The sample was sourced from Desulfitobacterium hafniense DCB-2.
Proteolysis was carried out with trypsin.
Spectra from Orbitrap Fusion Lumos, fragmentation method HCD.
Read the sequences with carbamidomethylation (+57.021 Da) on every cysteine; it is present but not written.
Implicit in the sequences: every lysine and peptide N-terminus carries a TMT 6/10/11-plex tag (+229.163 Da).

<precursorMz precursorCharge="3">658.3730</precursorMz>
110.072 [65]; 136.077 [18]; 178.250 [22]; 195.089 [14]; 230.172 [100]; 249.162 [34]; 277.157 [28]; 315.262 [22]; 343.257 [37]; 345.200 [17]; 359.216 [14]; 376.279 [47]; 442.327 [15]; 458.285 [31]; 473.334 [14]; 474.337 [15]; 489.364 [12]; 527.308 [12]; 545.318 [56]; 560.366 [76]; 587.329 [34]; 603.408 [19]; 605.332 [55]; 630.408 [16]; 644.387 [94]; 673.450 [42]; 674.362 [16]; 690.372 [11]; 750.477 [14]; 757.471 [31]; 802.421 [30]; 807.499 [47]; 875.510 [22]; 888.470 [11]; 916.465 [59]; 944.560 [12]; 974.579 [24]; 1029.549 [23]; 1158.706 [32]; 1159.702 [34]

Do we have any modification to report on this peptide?
No, none.

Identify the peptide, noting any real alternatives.
DIESQNLHGFNIK (99%)

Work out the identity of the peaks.
110.072: immonium H, 230.172: whole tag, 345.200: b(1), 376.279: y(1), 458.285: b(2), 489.364: y(2), 587.329: b(3), 603.408: y(3), 674.362: b(4), 750.477: y(4), 802.421: b(5), 807.499: y(5), 888.470: a(6), 916.465: b(6), 944.560: y(6), 1029.549: b(7)

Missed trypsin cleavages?
No missed sites.

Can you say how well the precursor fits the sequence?
Error in ppm: +9.5 (calculated m/z 658.3667).